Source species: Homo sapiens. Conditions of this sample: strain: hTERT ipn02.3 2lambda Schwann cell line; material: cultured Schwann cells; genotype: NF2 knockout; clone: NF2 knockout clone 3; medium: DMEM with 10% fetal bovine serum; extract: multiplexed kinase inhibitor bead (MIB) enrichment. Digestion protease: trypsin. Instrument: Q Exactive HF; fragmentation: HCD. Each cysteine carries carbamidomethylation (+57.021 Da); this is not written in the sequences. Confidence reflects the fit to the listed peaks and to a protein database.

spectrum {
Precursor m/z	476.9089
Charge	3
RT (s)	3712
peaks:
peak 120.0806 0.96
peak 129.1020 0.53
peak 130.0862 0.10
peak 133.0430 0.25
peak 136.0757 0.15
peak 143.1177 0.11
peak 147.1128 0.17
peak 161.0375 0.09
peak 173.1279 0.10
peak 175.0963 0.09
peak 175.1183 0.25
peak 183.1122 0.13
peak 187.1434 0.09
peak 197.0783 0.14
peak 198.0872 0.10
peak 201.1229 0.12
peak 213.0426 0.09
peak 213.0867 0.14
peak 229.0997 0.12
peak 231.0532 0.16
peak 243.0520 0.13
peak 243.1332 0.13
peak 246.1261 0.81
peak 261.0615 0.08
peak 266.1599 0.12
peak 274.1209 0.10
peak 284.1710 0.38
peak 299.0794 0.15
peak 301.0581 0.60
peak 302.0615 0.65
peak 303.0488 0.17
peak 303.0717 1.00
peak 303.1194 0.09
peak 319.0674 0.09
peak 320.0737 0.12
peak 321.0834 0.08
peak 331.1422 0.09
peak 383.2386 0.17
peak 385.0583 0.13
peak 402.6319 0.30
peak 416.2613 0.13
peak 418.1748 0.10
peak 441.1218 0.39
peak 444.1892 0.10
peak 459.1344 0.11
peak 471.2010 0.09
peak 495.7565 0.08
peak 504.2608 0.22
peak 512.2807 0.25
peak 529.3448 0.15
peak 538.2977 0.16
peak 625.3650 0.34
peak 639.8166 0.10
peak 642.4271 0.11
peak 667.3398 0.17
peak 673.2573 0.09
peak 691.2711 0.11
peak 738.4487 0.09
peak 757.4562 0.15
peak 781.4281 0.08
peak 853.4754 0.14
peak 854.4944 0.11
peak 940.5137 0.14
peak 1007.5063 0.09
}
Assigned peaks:
* 129.1020 = y1-H2O
* 130.0862 = y1-NH3
* 133.0430 = a1
* 147.1128 = y1
* 246.1261 = a2
* 266.1599 = y2-H2O
* 274.1209 = b2
* 284.1710 = y2
* 331.1422 = b3
* 383.2386 = y3
* 418.1748 = b4
* 471.2010 = b5-H2O
* 512.2807 = y4
* 625.3650 = y5
* 673.2573 = b7-H2O
* 691.2711 = b7
* 738.4487 = y6
* 853.4754 = y7
* 940.5137 = y8
Top hit: CLGSASDLLEVHK, 99%
Chemical formula: C60H101N17O21S
Calculated mass: 1427.7079 Da
Matched intensity: 32%
Peptide ends: one end was not made by the enzyme
Stretches of unproven order: C1-L2